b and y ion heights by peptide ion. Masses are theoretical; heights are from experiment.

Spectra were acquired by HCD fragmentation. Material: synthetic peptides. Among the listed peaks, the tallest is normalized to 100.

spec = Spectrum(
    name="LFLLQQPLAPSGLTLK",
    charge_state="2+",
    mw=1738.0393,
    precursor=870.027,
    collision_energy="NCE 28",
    peak_list=[(147.113,1,"y1+"),(260.197,1,"y2+"),(261.160,21,"b2+"),(361.245,3,"y3+"),(374.244,32,"b3+"),(487.328,8,"b4+"),(498.808,2,"y10++"),(531.350,2,"y5+"),(615.386,9,"b5+"),(626.867,2,"y12++"),(683.409,2,"y13++"),(715.435,34,"y7+"),(739.951,3,"y14++"),(743.445,16,"b6+"),(786.472,10,"y8+"),(899.556,4,"y9+"),(953.582,2,"b8+"),(996.609,100,"y10+"),(1024.619,7,"b9+"),(1124.667,20,"y11+"),(1252.726,16,"y12+"),(1365.810,6,"y13+"),(1478.894,2,"y14+")]
)

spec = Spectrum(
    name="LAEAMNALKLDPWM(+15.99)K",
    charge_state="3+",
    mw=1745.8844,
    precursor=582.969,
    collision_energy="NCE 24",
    peak_list=[(147.113,2,"y1+"),(185.128,29,"b2+"),(289.144,1,"y4++"),(294.148,1,"y2+"),(314.171,5,"b3+"),(385.208,2,"b4+"),(467.247,2,"y7++"),(559.307,2,"y9++"),(577.280,31,"y4+"),(585.813,3,"b11++"),(616.329,5,"y10++"),(681.849,11,"y11++"),(692.307,2,"y5+"),(701.329,1,"b7+"),(717.368,28,"y12++"),(781.889,100,"y13++"),(805.391,3,"y6+"),(814.413,1,"b8+"),(817.407,52,"y14++"),(933.486,2,"y7+")]
)

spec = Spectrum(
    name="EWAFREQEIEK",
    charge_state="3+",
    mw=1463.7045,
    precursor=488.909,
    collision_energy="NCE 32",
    peak_list=[(147.113,19,"y1+"),(276.155,12,"y2+"),(345.672,1,"b5++"),(389.239,7,"y3+"),(466.246,22,"y7++"),(518.282,4,"y4+"),(539.780,51,"y8++"),(575.299,100,"y9++"),(646.341,2,"y5+"),(668.338,5,"y10++"),(775.383,4,"y6+"),(947.437,2,"b7+")]
)

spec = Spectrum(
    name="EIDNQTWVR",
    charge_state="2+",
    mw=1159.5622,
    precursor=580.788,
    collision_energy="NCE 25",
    peak_list=[(175.119,31,"y1+"),(243.134,17,"b2+"),(274.187,45,"y2+"),(345.190,2,"y5++"),(402.212,4,"y6++"),(459.725,6,"y7++"),(460.267,51,"y3+"),(472.204,3,"b4+"),(516.267,5,"y8++"),(561.314,71,"y4+"),(600.262,5,"b5+"),(689.373,32,"y5+"),(701.310,1,"b6+"),(803.416,25,"y6+"),(918.443,100,"y7+")]
)

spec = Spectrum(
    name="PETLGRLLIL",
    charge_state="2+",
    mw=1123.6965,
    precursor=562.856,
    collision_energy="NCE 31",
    peak_list=[(132.102,9,"y1+"),(227.103,42,"b2+"),(245.186,11,"y2+"),(327.682,6,"b6++"),(328.150,17,"b3+"),(384.224,21,"b7++"),(440.766,41,"b8++"),(497.308,10,"b9++"),(627.455,2,"y5+"),(684.477,29,"y6+"),(767.441,10,"b7+"),(797.561,24,"y7+"),(880.525,47,"b8+"),(898.608,100,"y8+"),(993.609,11,"b9+"),(1027.651,49,"y9+")]
)

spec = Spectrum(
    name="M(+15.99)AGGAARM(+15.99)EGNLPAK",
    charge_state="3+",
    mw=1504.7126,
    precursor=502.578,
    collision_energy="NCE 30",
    peak_list=[(147.113,17,"y1+"),(218.150,5,"y2+"),(219.080,22,"b2+"),(276.101,3,"b3+"),(315.203,51,"y3+"),(428.287,5,"y4+"),(516.269,4,"y9++"),(539.724,5,"b11++"),(542.330,3,"y5+"),(551.787,18,"y10++"),(587.306,9,"y11++"),(596.266,2,"b12++"),(599.351,6,"y6+"),(615.817,18,"y12++"),(644.327,100,"y13++"),(679.846,39,"y14++"),(728.394,2,"y7+")]
)

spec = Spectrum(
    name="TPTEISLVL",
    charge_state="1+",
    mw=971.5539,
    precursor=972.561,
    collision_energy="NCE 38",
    peak_list=[(199.108,55,"b2+"),(231.170,4,"y2+"),(300.155,34,"b3+"),(429.198,100,"b4+"),(542.282,17,"b5+"),(629.314,14,"b6+")]
)

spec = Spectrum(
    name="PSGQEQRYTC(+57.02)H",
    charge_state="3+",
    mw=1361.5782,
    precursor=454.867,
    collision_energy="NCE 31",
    peak_list=[(156.077,78,"y1+"),(185.092,12,"b2+"),(316.107,15,"y2+"),(370.172,2,"b4+"),(417.155,5,"y3+"),(432.693,9,"y6++"),(497.214,6,"y7++"),(499.215,2,"b5+"),(524.246,2,"b9++"),(561.243,7,"y8++"),(580.218,4,"y4+"),(589.754,32,"y9++"),(633.270,100,"y10++"),(736.320,3,"y5+"),(864.378,6,"y6+"),(993.421,5,"y7+")]
)

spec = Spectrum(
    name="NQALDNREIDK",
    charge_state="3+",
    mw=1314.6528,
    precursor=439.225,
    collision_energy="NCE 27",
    peak_list=[(147.113,15,"y1+"),(243.109,17,"b2+"),(262.140,11,"y2+"),(314.146,5,"b3+"),(375.224,4,"y3+"),(387.709,60,"y6++"),(445.222,46,"y7++"),(501.764,89,"y8++"),(504.266,2,"y4+"),(537.283,100,"y9++"),(601.312,6,"y10++"),(774.410,3,"y6+"),(889.437,6,"y7+")]
)

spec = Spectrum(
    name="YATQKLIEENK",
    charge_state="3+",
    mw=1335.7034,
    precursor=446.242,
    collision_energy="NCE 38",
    peak_list=[(147.113,40,"y1+"),(235.108,40,"b2+"),(261.156,100,"y2+"),(390.198,33,"y3+"),(519.241,53,"y4+"),(632.325,67,"y5+"),(745.409,60,"y6+"),(873.504,40,"y7+")]
)

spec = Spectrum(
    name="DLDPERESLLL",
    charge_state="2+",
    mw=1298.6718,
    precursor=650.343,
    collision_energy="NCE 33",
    peak_list=[(132.102,85,"y1+"),(229.118,100,"b2+"),(245.186,86,"y2+"),(344.145,33,"b3+"),(428.196,3,"b7++"),(471.712,16,"b8++"),(478.774,10,"y8++"),(528.254,15,"b9++"),(584.796,11,"b10++"),(726.342,5,"b6+"),(730.446,5,"y6+"),(855.384,6,"b7+"),(859.488,7,"y7+"),(942.416,35,"b8+"),(956.541,85,"y8+"),(1055.500,93,"b9+"),(1071.568,23,"y9+"),(1168.584,19,"b10+")]
)